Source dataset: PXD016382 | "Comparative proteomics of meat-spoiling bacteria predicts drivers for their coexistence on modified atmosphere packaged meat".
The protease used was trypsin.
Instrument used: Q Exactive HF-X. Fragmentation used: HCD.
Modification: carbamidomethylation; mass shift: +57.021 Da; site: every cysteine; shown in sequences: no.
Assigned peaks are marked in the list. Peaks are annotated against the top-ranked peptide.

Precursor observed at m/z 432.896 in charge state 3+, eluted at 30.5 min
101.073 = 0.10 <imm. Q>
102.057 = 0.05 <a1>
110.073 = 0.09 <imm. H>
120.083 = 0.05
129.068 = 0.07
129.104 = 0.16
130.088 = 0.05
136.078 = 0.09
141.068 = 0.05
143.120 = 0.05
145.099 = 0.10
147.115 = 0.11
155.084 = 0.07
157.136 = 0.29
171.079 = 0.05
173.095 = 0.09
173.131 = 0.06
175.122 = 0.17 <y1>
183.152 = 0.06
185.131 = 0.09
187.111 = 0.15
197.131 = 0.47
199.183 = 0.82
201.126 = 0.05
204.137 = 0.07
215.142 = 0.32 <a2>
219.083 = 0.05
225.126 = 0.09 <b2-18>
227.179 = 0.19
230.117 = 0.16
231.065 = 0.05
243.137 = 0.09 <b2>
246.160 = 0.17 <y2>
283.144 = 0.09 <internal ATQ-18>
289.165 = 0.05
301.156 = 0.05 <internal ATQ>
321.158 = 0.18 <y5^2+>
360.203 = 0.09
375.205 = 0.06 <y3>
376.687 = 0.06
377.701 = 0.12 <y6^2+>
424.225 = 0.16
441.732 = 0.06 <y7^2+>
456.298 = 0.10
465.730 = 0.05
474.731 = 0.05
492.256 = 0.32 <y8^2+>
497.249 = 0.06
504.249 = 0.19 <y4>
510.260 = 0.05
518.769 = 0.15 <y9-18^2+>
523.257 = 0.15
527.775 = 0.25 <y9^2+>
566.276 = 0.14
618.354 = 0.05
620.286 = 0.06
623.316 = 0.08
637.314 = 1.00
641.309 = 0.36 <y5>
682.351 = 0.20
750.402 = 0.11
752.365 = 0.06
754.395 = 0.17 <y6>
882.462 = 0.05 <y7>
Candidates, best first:
#1 ELATQIHEEAR	0.99
Formula: C54H89N17O20 | Intensity explained: 34% | Backbone bonds with an ion: 9 of 10 | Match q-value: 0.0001 | From protein: DEAD-box ATP-dependent RNA helicase CshB (cshB, A0A1D2K914) | Protein positions: 85-95 | Residues the ladder does not order: E1-L2